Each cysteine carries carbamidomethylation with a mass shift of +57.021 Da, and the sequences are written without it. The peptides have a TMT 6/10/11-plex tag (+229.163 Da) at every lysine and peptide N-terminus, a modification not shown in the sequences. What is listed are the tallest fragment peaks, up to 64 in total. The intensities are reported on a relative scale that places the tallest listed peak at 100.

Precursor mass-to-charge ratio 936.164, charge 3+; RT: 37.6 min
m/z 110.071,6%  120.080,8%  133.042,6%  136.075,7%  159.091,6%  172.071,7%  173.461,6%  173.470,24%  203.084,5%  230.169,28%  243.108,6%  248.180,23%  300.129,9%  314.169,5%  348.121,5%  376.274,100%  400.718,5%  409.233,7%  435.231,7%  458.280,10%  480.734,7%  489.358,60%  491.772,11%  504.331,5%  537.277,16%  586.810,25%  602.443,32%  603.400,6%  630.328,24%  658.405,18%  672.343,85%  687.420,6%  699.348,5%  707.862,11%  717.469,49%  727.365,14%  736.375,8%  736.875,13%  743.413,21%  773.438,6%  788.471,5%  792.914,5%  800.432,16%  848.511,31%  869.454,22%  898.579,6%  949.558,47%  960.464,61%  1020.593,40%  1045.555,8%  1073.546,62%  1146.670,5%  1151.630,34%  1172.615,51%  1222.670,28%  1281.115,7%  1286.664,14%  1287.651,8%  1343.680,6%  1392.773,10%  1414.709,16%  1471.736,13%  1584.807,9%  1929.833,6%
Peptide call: LDGDIGCLVNGAGLAMATMDIIK
Chance of being right: 99%
Calculated mass: 2805.4844 Da
Matched intensity: 67%
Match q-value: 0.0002
Precursor neutral mass: 2805.470 Da
Fragment assignments:
376.27,y1
489.36,y2
602.44,y3
717.47,y4
848.51,y5
949.56,y6
1020.59,y7
1151.63,y8
1222.67,y9
1392.77,y11
458.28,b2
630.33,b4
743.41,b5
800.43,b6
960.46,b7
1073.55,b8
1172.62,b9
1286.66,b10
1343.68,b11
1414.71,b12
1471.74,b13
1584.81,b14
1045.56,a8
172.07,internal NG
203.08,internal AM
243.11,internal NGA
300.13,internal NGAG
348.12,internal TMD
133.04,immonium C(cam)
230.17,tag ion

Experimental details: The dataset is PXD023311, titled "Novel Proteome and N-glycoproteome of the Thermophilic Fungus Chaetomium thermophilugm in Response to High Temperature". Sample source (organism): Thermochaetoides thermophila. The peptides come from proteins digested with trypsin. How were the spectra acquired? On Q Exactive Plus, using HCD.